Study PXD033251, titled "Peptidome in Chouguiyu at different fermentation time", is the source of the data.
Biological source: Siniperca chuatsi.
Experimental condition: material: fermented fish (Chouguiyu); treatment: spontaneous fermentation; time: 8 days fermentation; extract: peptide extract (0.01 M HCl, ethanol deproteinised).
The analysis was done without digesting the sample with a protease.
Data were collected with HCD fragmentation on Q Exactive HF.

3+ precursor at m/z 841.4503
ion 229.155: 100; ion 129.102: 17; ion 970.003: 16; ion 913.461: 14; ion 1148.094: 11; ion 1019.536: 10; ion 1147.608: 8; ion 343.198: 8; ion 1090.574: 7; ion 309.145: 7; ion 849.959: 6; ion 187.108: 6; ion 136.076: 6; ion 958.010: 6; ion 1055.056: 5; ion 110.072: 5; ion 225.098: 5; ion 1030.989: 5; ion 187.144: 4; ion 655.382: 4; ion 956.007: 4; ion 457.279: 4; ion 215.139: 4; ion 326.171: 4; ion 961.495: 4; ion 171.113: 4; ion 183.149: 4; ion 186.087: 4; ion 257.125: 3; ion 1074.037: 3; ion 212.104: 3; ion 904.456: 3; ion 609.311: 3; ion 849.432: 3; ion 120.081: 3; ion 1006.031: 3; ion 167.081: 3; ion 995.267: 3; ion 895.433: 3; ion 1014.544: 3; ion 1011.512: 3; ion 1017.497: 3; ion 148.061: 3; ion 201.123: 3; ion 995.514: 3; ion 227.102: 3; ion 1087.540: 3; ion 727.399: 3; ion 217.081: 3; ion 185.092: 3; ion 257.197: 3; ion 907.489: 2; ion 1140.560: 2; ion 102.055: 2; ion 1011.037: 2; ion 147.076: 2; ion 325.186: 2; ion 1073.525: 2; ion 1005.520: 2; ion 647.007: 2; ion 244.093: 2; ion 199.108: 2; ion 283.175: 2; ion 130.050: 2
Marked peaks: 229.155 y2, 129.102 b2++, 970.003 b18++, 913.461 b17++, 1019.536 b19++, 343.198 y3, 1090.574 b21++, 1055.056 b20++, 655.382 b6, 457.279 b4, 326.171 y3-NH3, 961.495 b18-NH3++, 171.113 internal VA, 186.087 internal QG, 257.125 internal AAN, 212.104 internal NP, 904.456 b17-H2O++, 849.432 b16++, 201.123 internal SL, 227.102 internal EP, 727.399 b14++, 257.197 b2, 102.055 imm(E), 325.186 y3-H2O, 244.093 internal DQ, 199.108 internal PT, 283.175 internal PGK
Sequence: KKAEPTPGKMQGSLEDQIVAANPL - high, 90%
Monoisotopic mass: 2521.3210 Da | Mass error: +3.2 ppm | Share of listed intensity explained: 62% | Backbone bonds with an ion: 11 of 23 | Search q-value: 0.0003 | Precursor neutral mass: 2521.329 Da | Residues the ladder does not order: A3-E4, P5-T6, P7-L14, E15-D16, P23-L24